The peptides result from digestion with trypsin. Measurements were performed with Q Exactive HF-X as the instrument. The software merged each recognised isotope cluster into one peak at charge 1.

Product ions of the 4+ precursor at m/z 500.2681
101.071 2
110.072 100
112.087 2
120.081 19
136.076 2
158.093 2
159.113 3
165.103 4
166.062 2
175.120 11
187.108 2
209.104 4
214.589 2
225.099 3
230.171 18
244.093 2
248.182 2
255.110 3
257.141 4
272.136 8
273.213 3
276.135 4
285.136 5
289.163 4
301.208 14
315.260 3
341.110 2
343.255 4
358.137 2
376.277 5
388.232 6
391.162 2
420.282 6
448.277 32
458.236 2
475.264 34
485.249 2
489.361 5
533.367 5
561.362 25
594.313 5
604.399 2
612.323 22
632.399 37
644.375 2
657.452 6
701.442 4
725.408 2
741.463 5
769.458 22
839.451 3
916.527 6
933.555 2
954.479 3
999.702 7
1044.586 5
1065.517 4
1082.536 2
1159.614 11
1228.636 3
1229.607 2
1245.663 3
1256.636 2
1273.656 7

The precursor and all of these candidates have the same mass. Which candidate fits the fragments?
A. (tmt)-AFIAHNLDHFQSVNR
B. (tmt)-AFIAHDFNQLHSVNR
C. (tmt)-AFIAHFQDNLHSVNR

C

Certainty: 99%
What each peak is: 110.072 [Imm-H] | 632.399 [b4] | 475.264 [y4] | 448.277 [b2] | 561.362 [b3] | 769.458 [b5] | 612.323 [y5] | 120.081 [Imm-F] | 230.171 [whole tag] | 301.208 [b1] | 175.120 [y1] | 1159.614 [b8] | 272.136 [y2-NH3] | 1273.656 [b9] | 420.282 [a2] | 916.527 [b6] | 388.232 [y3] | 533.367 [a3] | 1044.586 [b7] | 285.136 [HF internal] | 594.313 [y5-H2O] | 741.463 [a5] | 257.141 [HF-CO internal] | 1065.517 [y9-NH3] | 276.135 [FQ internal] | 209.104 [AH internal] | 289.163 [y2] | 159.113 [SV-CO internal] | 954.479 [y8] | 273.213 [a1] | 839.451 [y7] | 225.099 [HS internal] | 1245.663 [a9] | 158.093 [y1-NH3] | 112.087 [Imm-R-NH3] | 725.408 [y6] | 244.093 [QD internal] | 458.236 [y4-NH3] | 391.162 [FQD internal] | 187.108 [SV internal] | 358.137 [QDN internal] | 1229.607 [y10] | 1256.636 [b9-NH3] | 1082.536 [y9] | 101.071 [Imm-Q]